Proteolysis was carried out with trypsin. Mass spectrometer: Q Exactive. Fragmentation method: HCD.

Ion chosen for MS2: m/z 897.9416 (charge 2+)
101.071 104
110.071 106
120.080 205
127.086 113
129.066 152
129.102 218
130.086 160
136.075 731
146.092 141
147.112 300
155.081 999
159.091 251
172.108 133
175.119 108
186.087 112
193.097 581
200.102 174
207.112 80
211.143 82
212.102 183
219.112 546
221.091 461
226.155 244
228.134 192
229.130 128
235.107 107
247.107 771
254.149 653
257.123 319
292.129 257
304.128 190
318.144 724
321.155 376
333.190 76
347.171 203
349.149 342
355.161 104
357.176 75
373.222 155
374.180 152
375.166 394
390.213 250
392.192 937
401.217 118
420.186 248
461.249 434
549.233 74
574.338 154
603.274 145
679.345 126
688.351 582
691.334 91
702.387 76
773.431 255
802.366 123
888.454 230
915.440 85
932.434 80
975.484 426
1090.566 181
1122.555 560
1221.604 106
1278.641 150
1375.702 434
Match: GYAGAPGVFSDAQIAGWK, probability 99%
Formula: C83H119N21O24
Theoretical neutral mass: 1793.8737 Da
Bonds covered: 15 of 17
Observed mass: 1793.869 Da
Residues whose order the peaks leave open: G1-Y2, G7-V8
Explained peaks:
101.071 104 immonium Q
110.071 106 ?
120.080 205 immonium F
127.086 113 int(PG-28)
129.066 152 int(AG)
129.102 218 y(1)-18
130.086 160 y(1)-17
136.075 731 immonium Y
146.092 141 ?
147.112 300 y(1)
155.081 999 int(PG)
159.091 251 immonium W
172.108 133 int(AQ-28)
175.119 108 ?
186.087 112 ?
193.097 581 a(2)
200.102 174 int(AQ)
207.112 80 int(YA-28)
211.143 82 ?
212.102 183 ?
219.112 546 ?
221.091 461 b(2)
226.155 244 ?
228.134 192 ?
229.130 128 ?
235.107 107 int(YA)
247.107 771 ?
254.149 653 int(PGV)
257.123 319 ?
292.129 257 b(3)
304.128 190 ?
318.144 724 ?
321.155 376 a(4)
333.190 76 y(2)
347.171 203 ?
349.149 342 b(4)
355.161 104 ?
357.176 75 ?
373.222 155 ?
374.180 152 ?
375.166 394 ?
390.213 250 y(3)
392.192 937 a(5)
401.217 118 int(PGVF)
420.186 248 b(5)
461.249 434 y(4)
549.233 74 ?
574.338 154 y(5)
603.274 145 int(PGVFSD)
679.345 126 y(13)-18(2+)
688.351 582 y(13)(2+)
691.334 91 ?
702.387 76 y(6)
773.431 255 y(7)
802.366 123 ?
888.454 230 y(8)
915.440 85 ?
932.434 80 ?
975.484 426 y(9)
1090.566 181 ?
1122.555 560 y(10)
1221.604 106 ?
1278.641 150 y(12)
1375.702 434 y(13)